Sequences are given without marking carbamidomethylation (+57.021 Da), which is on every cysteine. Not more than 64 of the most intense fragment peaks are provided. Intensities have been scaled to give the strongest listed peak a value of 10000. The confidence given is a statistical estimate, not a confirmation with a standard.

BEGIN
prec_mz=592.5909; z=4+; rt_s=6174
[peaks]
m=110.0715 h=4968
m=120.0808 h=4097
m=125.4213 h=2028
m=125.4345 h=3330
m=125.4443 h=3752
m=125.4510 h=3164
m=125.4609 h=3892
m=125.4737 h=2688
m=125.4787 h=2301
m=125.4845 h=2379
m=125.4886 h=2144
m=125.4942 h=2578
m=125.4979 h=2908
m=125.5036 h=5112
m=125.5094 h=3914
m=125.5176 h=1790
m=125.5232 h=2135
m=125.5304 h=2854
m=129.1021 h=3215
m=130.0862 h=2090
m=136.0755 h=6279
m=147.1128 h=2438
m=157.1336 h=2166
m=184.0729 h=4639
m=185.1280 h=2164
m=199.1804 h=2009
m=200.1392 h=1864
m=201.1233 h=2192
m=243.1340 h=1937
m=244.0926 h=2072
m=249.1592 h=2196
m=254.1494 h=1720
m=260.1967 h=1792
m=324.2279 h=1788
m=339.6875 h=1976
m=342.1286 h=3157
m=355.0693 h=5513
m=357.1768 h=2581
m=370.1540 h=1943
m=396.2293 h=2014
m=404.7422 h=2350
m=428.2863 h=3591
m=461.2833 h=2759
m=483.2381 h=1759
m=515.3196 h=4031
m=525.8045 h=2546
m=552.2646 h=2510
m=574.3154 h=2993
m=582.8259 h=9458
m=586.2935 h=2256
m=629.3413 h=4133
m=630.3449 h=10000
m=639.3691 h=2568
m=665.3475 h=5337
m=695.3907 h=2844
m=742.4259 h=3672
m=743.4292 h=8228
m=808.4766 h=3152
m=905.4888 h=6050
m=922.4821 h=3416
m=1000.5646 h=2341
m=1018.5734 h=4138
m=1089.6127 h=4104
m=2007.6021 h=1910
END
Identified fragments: 147.1128 = y1 | 260.1967 = y2 | 629.3413 = y5 | 742.4259 = y6 | 905.4888 = y7 | 1018.5734 = y8 | 1089.6127 = y9 | 695.3907 = b6 | 808.4766 = b7 | 404.7422 = b7++ | 461.2833 = b8++ | 525.8045 = b9++ | 582.8259 = b10++ | 639.3691 = b11++ | 129.1021 = y1-H2O | 130.0862 = y1-NH3 | 1000.5646 = y8-H2O | 339.6875 = b6-NH3++ | 396.2293 = b7-NH3++ | 574.3154 = b10-NH3++ | 357.1768 = int LEN | 370.1540 = int THM | 483.2381 = int LTHM | 110.0715 = H immonium | 136.0755 = Y immonium | 630.3449 = y5 iso1 | 743.4292 = y6 iso1
Candidate: KRPNQALLENIALYLTHMLK at M+1
Assignment confidence: probable, 90%
Other candidates: none
PTMs: none
Species: Homo sapiens
Neutral mass: 2366.334 Da (M+1 peak)

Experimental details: organism=Homo sapiens. Sample details: material: Burkitt lymphoma cells; extract: whole proteome; method: Q Exactive LC-MS/MS. The proteins underwent trypsin digestion. The spectra were recorded with HCD fragmentation.